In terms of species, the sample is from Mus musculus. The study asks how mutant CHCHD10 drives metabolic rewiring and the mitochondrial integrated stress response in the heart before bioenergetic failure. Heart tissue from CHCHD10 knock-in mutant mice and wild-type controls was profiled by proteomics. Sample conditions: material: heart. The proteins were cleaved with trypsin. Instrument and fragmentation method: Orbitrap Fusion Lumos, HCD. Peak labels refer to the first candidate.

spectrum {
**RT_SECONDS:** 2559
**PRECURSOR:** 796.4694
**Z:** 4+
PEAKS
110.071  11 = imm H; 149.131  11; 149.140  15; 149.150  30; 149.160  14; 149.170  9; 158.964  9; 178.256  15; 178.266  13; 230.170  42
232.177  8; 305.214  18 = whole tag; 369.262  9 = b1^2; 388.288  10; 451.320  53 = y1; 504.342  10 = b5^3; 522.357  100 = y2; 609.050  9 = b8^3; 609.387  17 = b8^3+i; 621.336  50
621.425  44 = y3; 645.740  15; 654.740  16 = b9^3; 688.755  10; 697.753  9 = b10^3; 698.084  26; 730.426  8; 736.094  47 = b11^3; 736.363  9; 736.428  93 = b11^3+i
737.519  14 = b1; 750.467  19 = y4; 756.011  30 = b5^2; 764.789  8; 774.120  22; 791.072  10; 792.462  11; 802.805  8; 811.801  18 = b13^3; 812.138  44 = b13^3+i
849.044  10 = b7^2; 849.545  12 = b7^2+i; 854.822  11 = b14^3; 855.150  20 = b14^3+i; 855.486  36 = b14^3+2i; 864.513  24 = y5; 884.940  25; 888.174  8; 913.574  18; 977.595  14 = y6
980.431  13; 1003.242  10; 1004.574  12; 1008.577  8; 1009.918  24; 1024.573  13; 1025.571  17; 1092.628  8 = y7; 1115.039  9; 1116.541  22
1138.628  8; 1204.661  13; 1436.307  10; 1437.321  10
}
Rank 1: [+304.2071]-K[+304.2071]IIK[+304.2071]DGEQHEDLNEVAK[+304.2071]
Confidence in the match: 0.99
Modifications: a TMTpro tag on the N-terminus, a TMTpro tag on K1, a TMTpro tag on K4 and a TMTpro tag on K17; Monoisotopic mass: 3181.8453 Da; Error: +1.0 ppm; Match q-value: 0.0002; Residues the ladder does not order: I2-D5, G6-E7